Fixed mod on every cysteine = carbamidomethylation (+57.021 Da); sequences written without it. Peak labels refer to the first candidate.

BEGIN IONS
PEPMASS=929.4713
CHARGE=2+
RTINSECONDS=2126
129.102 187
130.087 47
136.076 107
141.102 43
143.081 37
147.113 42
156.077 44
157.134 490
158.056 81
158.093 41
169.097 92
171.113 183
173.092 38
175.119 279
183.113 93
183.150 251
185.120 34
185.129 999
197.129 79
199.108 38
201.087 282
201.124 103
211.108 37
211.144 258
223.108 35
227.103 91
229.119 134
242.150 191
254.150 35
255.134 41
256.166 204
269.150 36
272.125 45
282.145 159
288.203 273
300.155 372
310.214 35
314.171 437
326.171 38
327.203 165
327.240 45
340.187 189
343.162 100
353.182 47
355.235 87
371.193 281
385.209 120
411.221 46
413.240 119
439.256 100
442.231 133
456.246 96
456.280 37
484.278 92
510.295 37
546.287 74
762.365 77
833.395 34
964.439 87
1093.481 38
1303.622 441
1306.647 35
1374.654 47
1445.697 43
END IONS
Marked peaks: {"y1 +R": 175.119, "y2 +I": 288.203, "y4 +EE": 546.287, "y6 +SE": 762.365, "y7 +A": 833.395, "y8 +M": 964.439, "y9 +E": 1093.481, "y11 +PL": 1303.622, "y12 +A": 1374.654, "y13 +A": 1445.697, "b2 +LA": 185.129, "b3 +E": 314.171, "b4 +V": 413.240, "b5 +A": 484.278, "y1-NH3": 158.093, "a2": 157.134, "a5": 456.280, "internal-AP-CO": 141.102, "internal-AA": 143.081, "internal-AP": 169.097, "internal-VA": 171.113, "internal-AE-CO": 173.092, "internal-PL-CO": 183.150, "internal-AE": 201.087, "internal-EV-CO": 201.124, "internal-EV-H2O": 211.108, "internal-PL": 211.144, "internal-EV": 229.119, "internal-VAA": 242.150, "internal-AEV-H2O": 282.145, "internal-AEV": 300.155, "internal-PLE": 340.187, "internal-AEVA": 371.193, "internal-APLE": 411.221}
Rank 1: LAEVAAPLEMASEEEIR (0.99)
Explained intensity: 73%
Bond coverage: 12 of 16
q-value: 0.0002
Observed mass: 1856.928 Da

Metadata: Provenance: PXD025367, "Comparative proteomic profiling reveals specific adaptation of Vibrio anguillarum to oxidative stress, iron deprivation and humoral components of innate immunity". Organism(s): Vibrio anguillarum. The study examines how the fish pathogen Vibrio anguillarum adapts its proteome to conditions mimicking vibriosis: growth phase, oxidative stress, iron limitation and exposure to salmon serum (complement). Cell pellets and secretomes were profiled by label-free proteomics. For digestion, trypsin was used. The spectra come from Q Exactive, and fragmentation was by HCD.